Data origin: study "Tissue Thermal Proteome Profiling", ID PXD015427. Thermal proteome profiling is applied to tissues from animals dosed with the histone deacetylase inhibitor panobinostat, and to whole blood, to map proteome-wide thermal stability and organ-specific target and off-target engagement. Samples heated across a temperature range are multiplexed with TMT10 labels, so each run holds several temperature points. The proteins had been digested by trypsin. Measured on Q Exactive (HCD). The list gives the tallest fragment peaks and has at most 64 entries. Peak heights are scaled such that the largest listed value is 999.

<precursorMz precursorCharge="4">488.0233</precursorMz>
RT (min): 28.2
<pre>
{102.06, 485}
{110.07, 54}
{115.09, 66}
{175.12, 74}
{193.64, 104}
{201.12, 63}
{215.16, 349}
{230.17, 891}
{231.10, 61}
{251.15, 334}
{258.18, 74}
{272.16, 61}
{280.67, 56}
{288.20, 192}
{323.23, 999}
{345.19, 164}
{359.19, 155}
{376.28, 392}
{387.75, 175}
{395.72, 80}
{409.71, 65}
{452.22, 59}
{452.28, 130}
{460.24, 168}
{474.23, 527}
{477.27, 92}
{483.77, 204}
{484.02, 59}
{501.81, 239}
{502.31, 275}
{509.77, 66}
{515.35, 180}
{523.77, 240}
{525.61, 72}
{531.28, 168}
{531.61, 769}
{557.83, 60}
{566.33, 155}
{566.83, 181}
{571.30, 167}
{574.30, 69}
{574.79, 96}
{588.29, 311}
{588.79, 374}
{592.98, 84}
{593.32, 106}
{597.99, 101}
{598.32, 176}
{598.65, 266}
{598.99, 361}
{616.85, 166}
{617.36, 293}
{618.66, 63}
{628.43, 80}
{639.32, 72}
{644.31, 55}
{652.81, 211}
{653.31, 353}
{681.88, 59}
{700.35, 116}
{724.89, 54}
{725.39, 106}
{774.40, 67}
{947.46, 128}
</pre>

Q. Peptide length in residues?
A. A total of 12 residues.

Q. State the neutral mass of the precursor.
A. 1948.064 Da; that is (m/z − 1.00728) times 4.

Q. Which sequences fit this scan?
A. (+229.16)-RDSETEVEELRK(+229.16) [99%]

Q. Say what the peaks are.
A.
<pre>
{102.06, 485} imm(E)
{110.07, 54} ?
{115.09, 66} ?
{175.12, 74} ?
{193.64, 104} b1^2+
{201.12, 63} ?
{215.16, 349} ?
{230.17, 891} intact tag
{231.10, 61} internal-ET
{251.15, 334} b2^2+
{258.18, 74} y2-NH3^2+
{272.16, 61} ?
{280.67, 56} ?
{288.20, 192} ?
{323.23, 999} y3^2+
{345.19, 164} ?
{359.19, 155} b4^2+
{376.28, 392} y1
{387.75, 175} y4^2+
{395.72, 80} ?
{409.71, 65} b5^2+
{452.22, 59} ?
{452.28, 130} y5^2+
{460.24, 168} ?
{474.23, 527} b6^2+
{477.27, 92} ?
{483.77, 204} prec-NH3^4+
{484.02, 59} prec-NH3^4+ isotope
{501.81, 239} y6^2+
{502.31, 275} y6^2+ isotope
{509.77, 66} ?
{515.35, 180} y2-NH3
{523.77, 240} b7^2+
{525.61, 72} ?
{531.28, 168} ?
{531.61, 769} ?
{557.83, 60} ?
{566.33, 155} y7^2+
{566.83, 181} y7^2+ isotope
{571.30, 167} b3-NH3
{574.30, 69} ?
{574.79, 96} ?
{588.29, 311} b8^2+
{588.79, 374} b8^2+ isotope
{592.98, 84} ?
{593.32, 106} ?
{597.99, 101} ?
{598.32, 176} ?
{598.65, 266} ?
{598.99, 361} ?
{616.85, 166} y8^2+
{617.36, 293} ?
{618.66, 63} ?
{628.43, 80} y3-NH3
{639.32, 72} ?
{644.31, 55} ?
{652.81, 211} b9^2+
{653.31, 353} ?
{681.88, 59} ?
{700.35, 116} b4-NH3
{724.89, 54} y10^2+
{725.39, 106} ?
{774.40, 67} ?
{947.46, 128} b6
</pre>

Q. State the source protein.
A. Oxidation resistance protein 1 (Oxr1, Q4V8B0), residues 486 to 497.

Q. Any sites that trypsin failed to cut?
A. 2 (after R1 and R11).

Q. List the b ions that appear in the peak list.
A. b1, b2, b4, b5, b6, b7, b8 and b9.